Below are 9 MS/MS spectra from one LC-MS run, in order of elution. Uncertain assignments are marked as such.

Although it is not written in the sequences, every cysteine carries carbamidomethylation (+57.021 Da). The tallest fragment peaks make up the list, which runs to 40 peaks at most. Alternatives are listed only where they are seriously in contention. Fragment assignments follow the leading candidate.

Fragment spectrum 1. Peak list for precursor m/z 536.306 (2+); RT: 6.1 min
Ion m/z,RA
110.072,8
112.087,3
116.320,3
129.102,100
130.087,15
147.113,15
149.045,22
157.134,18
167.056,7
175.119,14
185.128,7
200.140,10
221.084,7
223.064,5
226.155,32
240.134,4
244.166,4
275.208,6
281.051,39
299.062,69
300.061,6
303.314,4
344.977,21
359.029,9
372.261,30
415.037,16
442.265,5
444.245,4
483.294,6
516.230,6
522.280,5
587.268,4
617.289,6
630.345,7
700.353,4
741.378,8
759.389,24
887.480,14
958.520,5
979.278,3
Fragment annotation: 147.113 (y1) | 275.208 (y2) | 372.261 (y3) | 630.345 (y5) | 759.389 (y6) | 887.480 (y7) | 444.245 (y7++) | 958.520 (y8) | 185.128 (b2) | 442.265 (b4) | 700.353 (b6) | 129.102 (y1-H2O) | 130.087 (y1-NH3) | 483.294 (y4-H2O) | 741.378 (y6-H2O) | 157.134 (a2) | 516.230 (internal-KEEE)
Call: LAKEEEPKK - 99%
Calculated monoisotopic mass: 1070.5972 Da; Intensity explained: 48%; Bond coverage: 7 of 8; Organism: Mus musculus; Order not fixed by the main ion series: none

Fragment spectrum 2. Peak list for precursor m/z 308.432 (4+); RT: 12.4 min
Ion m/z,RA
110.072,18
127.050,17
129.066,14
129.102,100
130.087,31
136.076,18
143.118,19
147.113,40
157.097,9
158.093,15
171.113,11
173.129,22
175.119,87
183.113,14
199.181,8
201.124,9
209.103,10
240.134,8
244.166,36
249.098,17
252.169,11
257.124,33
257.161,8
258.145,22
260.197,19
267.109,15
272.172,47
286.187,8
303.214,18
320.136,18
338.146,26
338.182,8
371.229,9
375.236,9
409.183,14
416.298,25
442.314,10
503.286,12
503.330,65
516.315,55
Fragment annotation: 147.113 (y1) | 503.286 (y4) | 129.102 (y1-H2O) | 130.087 (y1-NH3) | 257.161 (y2-H2O) | 258.145 (y2-NH3) | 371.229 (y3-NH3)
Call: KVTVGKDDIQK - 60% or none of these - 40%

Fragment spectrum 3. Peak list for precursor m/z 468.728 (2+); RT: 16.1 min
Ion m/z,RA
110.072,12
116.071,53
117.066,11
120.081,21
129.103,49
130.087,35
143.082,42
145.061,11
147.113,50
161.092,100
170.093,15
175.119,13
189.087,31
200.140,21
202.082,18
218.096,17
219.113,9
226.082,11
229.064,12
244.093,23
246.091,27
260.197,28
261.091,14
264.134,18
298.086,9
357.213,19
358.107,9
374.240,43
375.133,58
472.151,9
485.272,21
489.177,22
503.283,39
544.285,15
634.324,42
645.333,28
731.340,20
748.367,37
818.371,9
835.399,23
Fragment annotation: 147.113 (y1) | 260.197 (y2) | 374.240 (y3) | 503.283 (y4) | 634.324 (y5) | 748.367 (y6) | 835.399 (y7) | 189.087 (b2) | 129.103 (y1-H2O) | 130.087 (y1-NH3) | 357.213 (y3-NH3) | 485.272 (y4-H2O) | 731.340 (y6-NH3) | 818.371 (y7-NH3) | 161.092 (a2) | 202.082 (internal-SN) | 218.096 (internal-NM-CO) | 226.082 (internal-EN-H2O) | 244.093 (internal-EN) | 246.091 (internal-NM) | 261.091 (internal-ME) | 375.133 (internal-NME) | 489.177 (internal-NMEN)
Call: TSNMENIK - 99%
Calculated monoisotopic mass: 935.4382 Da; Intensity explained: 71%; Bond coverage: 7 of 7; Organism: Mus musculus; Order not fixed by the main ion series: none

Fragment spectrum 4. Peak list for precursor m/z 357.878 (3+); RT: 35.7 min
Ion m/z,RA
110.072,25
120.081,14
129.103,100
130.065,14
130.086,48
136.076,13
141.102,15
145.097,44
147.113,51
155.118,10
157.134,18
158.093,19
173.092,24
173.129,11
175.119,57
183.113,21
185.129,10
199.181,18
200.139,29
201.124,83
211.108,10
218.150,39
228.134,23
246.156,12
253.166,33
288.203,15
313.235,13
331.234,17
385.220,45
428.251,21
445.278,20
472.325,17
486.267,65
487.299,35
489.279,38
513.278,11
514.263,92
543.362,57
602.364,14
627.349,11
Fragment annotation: 147.113 (y1) | 218.150 (y2) | 331.234 (y3) | 445.278 (y4) | 385.220 (b3) | 514.263 (b4) | 627.349 (b5) | 129.103 (y1-H2O) | 130.086 (y1-NH3) | 200.139 (y2-H2O) | 201.124 (y2-NH3) | 428.251 (y4-NH3) | 253.166 (b2-NH3) | 486.267 (a4)
Call: LRDEINLAK - 99%
Calculated monoisotopic mass: 1070.6084 Da; Intensity explained: 54%; Bond coverage: 6 of 8; Organism: Mus musculus; Order not fixed by the main ion series: L1-D3

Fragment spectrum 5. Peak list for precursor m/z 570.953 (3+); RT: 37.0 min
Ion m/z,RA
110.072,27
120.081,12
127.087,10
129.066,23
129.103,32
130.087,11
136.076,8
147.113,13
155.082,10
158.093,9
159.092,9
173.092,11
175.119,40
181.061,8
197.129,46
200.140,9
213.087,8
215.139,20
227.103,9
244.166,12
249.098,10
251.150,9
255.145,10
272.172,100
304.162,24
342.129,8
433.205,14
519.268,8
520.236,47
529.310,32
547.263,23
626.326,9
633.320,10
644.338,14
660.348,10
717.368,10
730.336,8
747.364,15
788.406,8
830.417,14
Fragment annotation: 175.119 (y1) | 304.162 (y2) | 433.205 (y3) | 520.236 (y4) | 633.320 (y5) | 747.364 (y6) | 158.093 (y1-NH3) | 730.336 (y6-NH3) | 547.263 (b5-H2O) | 660.348 (b6-H2O) | 717.368 (b7-H2O) | 788.406 (b8-H2O) | 173.092 (a2) | 110.072 (imm H)
Call: EAVQHLGASANLSEER - 90%
Calculated monoisotopic mass: 1709.8333 Da; Intensity explained: 36%; Bond coverage: 6 of 15; Organism: Mus musculus; Order not fixed by the main ion series: E1-A10

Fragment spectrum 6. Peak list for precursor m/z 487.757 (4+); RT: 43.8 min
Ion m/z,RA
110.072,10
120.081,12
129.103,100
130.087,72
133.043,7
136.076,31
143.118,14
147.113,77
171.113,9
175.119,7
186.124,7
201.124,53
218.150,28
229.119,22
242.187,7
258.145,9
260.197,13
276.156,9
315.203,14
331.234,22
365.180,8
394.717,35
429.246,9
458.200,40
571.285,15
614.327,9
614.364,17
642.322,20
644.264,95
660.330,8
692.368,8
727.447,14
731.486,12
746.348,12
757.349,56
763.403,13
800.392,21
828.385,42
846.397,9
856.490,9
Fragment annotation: 147.113 (y1) | 218.150 (y2) | 315.203 (y3) | 429.246 (y4) | 614.364 (y6) | 727.447 (y7) | 856.490 (y8) | 242.187 (b2) | 129.103 (y1-H2O) | 130.087 (y1-NH3) | 201.124 (y2-NH3) | 133.043 (imm C(cam)) | 136.076 (imm Y)
Call: KLENCNYAVELGKNPAK - 99%
Calculated monoisotopic mass: 1946.9884 Da; Intensity explained: 45%; Bond coverage: 8 of 16; Organism: Mus musculus; Order not fixed by the main ion series: K1-L2, E3-V9, G12-K13

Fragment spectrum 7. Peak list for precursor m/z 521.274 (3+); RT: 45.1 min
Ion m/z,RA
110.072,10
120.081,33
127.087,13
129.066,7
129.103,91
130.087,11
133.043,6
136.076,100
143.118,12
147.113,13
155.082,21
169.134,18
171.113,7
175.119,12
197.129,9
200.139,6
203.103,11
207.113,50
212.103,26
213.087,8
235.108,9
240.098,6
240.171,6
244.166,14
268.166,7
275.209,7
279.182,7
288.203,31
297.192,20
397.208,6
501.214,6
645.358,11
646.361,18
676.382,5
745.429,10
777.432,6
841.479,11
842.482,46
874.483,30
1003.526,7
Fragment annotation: 147.113 (y1) | 275.209 (y2) | 676.382 (y6) | 777.432 (y7) | 874.483 (y8) | 1003.526 (y9) | 235.108 (b2) | 129.103 (y1-H2O) | 130.087 (y1-NH3) | 207.113 (a2) | 212.103 (internal-GPG) | 268.166 (internal-PGI) | 397.208 (internal-PGIE) | 501.214 (internal-PTGNM) | 136.076 (imm Y)
Call: AYGPGIEPTGNMVKK - 99%
Calculated monoisotopic mass: 1560.7970 Da; Intensity explained: 51%; Bond coverage: 7 of 14; Organism: Mus musculus; Order not fixed by the main ion series: A1-Y2, G3-I6, G10-V13

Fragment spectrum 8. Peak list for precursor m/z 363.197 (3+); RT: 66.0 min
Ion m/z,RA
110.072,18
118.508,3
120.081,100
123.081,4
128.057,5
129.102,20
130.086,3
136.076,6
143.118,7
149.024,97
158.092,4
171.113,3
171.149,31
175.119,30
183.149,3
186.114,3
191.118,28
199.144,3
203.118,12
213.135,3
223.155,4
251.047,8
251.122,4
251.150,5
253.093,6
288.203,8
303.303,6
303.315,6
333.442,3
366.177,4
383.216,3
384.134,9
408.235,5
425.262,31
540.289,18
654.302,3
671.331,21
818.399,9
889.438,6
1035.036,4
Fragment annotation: 175.119 (y1) | 288.203 (y2) | 425.262 (y3) | 213.135 (y3++) | 540.289 (y4) | 671.331 (y5) | 818.399 (y6) | 889.438 (y7) | 199.144 (b2) | 158.092 (y1-NH3) | 408.235 (y3-NH3) | 654.302 (y5-NH3) | 171.149 (a2) | 143.118 (internal-VA-CO) | 171.113 (internal-VA) | 223.155 (internal-HI-CO) | 251.150 (internal-HI) | 253.093 (internal-DH) | 366.177 (internal-DHI) | 384.134 (internal-MDH) | 110.072 (imm H) | 120.081 (imm F)
Call: VVAFMDHIR - 99%
Calculated monoisotopic mass: 1086.5644 Da; Intensity explained: 60%; Bond coverage: 7 of 8; Order not fixed by the main ion series: none

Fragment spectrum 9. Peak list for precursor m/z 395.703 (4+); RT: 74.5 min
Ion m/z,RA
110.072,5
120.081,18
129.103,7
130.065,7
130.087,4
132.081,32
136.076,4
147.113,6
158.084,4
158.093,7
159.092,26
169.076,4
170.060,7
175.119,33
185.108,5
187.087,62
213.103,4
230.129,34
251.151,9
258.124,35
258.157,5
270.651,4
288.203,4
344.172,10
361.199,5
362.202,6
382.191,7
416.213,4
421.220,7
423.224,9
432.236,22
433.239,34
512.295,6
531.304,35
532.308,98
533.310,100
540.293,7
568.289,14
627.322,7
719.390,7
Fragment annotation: 175.119 (y1) | 288.203 (y2) | 512.295 (y4) | 627.322 (y5) | 251.151 (b2) | 382.191 (b3) | 158.093 (y1-NH3) | 110.072 (imm H)
Call: LHMACLNLDSHLR - 90%
Calculated monoisotopic mass: 1578.7759 Da; Intensity explained: 11%; Bond coverage: 6 of 12; Organism: Mus musculus; Order not fixed by the main ion series: L1-H2, A4-L8, S10-H11

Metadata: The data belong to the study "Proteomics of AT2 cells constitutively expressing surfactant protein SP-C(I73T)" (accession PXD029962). Species of origin: Mus musculus. Conditions of this sample: strain: C57BL/6J; material: isolated lung alveolar type 2 cells; genotype: wild type (WT/CreERT). Digestion of the proteins employed trypsin. The mass spectrometer used was Q Exactive HF, with HCD as the fragmentation method.